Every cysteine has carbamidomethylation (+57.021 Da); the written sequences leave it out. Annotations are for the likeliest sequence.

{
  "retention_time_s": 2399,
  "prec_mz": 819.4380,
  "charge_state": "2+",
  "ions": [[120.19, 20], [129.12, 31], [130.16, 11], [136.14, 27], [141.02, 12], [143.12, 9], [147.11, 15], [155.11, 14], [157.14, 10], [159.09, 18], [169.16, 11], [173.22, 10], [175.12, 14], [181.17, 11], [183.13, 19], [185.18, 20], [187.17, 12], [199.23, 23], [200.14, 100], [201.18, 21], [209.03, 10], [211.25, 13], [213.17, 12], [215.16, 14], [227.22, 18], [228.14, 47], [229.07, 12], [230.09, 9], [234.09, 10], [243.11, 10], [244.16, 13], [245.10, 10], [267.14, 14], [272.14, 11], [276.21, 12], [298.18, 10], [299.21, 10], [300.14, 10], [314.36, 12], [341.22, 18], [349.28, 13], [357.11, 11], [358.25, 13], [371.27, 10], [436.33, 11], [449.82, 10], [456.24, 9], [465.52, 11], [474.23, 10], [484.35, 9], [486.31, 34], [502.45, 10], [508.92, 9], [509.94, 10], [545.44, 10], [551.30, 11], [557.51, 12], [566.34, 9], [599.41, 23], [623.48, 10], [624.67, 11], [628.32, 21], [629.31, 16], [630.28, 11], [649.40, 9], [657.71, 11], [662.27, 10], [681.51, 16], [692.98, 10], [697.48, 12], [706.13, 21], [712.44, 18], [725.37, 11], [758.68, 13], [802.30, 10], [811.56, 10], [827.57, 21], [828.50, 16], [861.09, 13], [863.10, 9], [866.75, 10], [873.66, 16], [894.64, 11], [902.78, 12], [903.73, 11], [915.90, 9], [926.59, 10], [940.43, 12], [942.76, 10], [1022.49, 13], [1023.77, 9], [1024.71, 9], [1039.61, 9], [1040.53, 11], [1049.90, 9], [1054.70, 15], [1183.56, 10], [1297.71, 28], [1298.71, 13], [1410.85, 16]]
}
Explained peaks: [(147.11, "y1"), (349.28, "y3"), (486.31, "y4"), (599.41, "y5"), (712.44, "y6"), (827.57, "y7"), (940.43, "y8"), (1054.70, "y9"), (1183.56, "y10"), (1297.71, "y11"), (649.40, "y11(2+)"), (1410.85, "y12"), (706.13, "y12(2+)"), (228.14, "b2"), (341.22, "b3"), (811.56, "b7"), (926.59, "b8"), (1039.61, "b9"), (129.12, "y1-18"), (211.25, "b2-17"), (566.34, "b5-18"), (200.14, "a2"), (1298.71, "y11 isotope")]
Proposed sequence: NILNENIDILHAMK, 0.99
Theoretical neutral mass: 1636.8607 Da
Share of listed intensity explained: 34%
Protein: ATP-dependent zinc metalloprotease FtsH (ftsH, P57462)
Order not shown by the fragments: N1-I2, A12-M13

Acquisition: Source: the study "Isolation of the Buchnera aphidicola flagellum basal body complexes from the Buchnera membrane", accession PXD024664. Sample from Buchnera aphidicola str. APS (Acyrthosiphon pisum). Sample conditions: strain: APS (symbiont of Acyrthosiphon pisum); material: Buchnera cells isolated from pea aphids; host: Acyrthosiphon pisum line LSR1, 4th instar. The proteins underwent trypsin digestion. Mass spectrometer: Orbitrap Fusion. Low-resolution MS/MS; allow 0.5 m/z on fragment masses.